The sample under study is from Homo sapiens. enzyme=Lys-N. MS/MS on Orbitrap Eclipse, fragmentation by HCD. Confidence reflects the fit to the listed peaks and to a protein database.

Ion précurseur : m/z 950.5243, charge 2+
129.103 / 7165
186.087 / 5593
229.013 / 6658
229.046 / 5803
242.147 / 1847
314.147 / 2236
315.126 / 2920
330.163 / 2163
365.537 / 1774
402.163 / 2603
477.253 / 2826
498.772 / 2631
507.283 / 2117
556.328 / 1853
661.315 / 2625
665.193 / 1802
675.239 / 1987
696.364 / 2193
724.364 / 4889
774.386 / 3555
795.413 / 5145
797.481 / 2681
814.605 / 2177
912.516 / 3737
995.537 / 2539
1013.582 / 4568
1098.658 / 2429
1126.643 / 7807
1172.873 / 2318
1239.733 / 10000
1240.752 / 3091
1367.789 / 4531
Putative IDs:
- KVLQSQLDTLLQGQESI | 90%
Modifications: none
Formula: C82H142N22O29
Precursor mass error: +1.4 ppm
Cleavages seen: 6 of 16
Protein: Tripartite motif-containing protein 2 (TRIM2, Q9C040)
Protein positions: 235-251
Protein's organism: Homo sapiens
Neutral mass: 1899.034 Da
What each peak is: internal QG at 186.09, internal QGQ at 314.15, y3-H2O at 330.16, internal GQES at 402.16, b9-NH3^2 at 498.77, b9^2 at 507.28, y6 at 661.32, y7 at 774.39, b7 at 797.48, b8 at 912.52, b9-H2O at 995.54, b9 at 1013.58, a10 at 1098.66, b10 at 1126.64, b11 at 1239.73, b12 at 1367.79